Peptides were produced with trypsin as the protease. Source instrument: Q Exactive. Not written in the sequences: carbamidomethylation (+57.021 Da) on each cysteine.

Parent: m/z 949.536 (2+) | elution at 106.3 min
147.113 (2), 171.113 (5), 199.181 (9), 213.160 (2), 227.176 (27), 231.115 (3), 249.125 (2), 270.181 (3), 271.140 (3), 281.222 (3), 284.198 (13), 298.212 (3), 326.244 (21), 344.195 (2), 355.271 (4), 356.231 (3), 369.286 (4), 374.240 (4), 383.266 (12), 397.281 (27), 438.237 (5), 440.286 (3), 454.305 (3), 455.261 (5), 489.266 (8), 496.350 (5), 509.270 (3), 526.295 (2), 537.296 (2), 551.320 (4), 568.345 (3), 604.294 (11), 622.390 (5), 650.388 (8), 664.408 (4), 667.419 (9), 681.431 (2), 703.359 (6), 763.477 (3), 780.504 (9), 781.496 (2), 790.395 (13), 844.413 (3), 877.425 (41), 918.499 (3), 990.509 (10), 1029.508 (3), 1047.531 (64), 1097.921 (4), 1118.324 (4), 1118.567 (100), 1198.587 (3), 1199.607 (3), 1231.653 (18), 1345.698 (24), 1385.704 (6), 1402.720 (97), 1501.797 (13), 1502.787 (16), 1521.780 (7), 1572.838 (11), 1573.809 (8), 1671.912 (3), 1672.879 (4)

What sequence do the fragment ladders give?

The 2+ precursor at m/z 949.536 corresponds to a neutral mass of 1897.057 Da.

y series, C-terminal end first, starting from the mass of water plus a proton (19.018):
y1 147.113: +128.095 = K
y3 374.240: +227.127 = a gap that could be A + R, or L/I + N, or Q + V
y4 489.266: +115.026 = D
y5 604.294: +115.028 = D
y6 703.359: +99.065 = V
y7 790.395: +87.036 = S
y8 877.425: +87.030 = S
y9 990.509: +113.084 = L/I
y10 1047.531: +57.022 = G
y11 1118.567: +71.036 = A
y12 1231.653: +113.086 = L/I
y13 1345.698: +114.045 = N
y14 1402.720: +57.022 = G
y15 1501.797: +99.077 = V
y16 1572.838: +71.041 = A
From the end of the y ladder to the whole peptide (MH+): 325.23 = a gap, left open

b series (read from the N-terminus; start 1.007, a proton):
b2 227.176: +226.169 = maybe L/I + L/I
b3 326.244: +99.068 = V
b4 397.281: +71.037 = A
b5 496.350: +99.069 = V
b7 667.419: +171.069 = a gap that could be G + N
b8 780.504: +113.085 = L/I

Sequence with mass gaps: [gap 226.169]VAVGNLAGLSSVDD[gap 227.127]K. L is written for L/I.

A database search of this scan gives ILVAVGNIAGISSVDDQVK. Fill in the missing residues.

The gap of 226.169 is IL, calculated 226.168.
The gap of 227.127 is QV, calculated 227.127.
Peptide mass: 1897.052 Da (calculated).

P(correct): 99%
Ion assignments: 147.113 y1 +K, 374.240 y3 +QV, 489.266 y4 +D, 604.294 y5 +D, 703.359 y6 +V, 790.395 y7 +S, 877.425 y8 +S, 990.509 y9 +I, 1047.531 y10 +G, 1118.567 y11 +A, 1231.653 y12 +I, 1345.698 y13 +N, 1402.720 y14 +G, 1501.797 y15 +V, 1572.838 y16 +A, 227.176 b2 +IL, 326.244 b3 +V, 397.281 b4 +A, 496.350 b5 +V, 667.419 b7 +GN, 780.504 b8 +I, 356.231 y3-18, 1385.704 y14-17, 650.388 b7-17, 763.477 b8-17, 199.181 a2, 369.286 a4, 171.113 internal-VA, 213.160 internal-LV, 270.181 internal-VAV, 271.140 internal-VGN, 284.198 internal-LVA, 383.266 internal-LVAV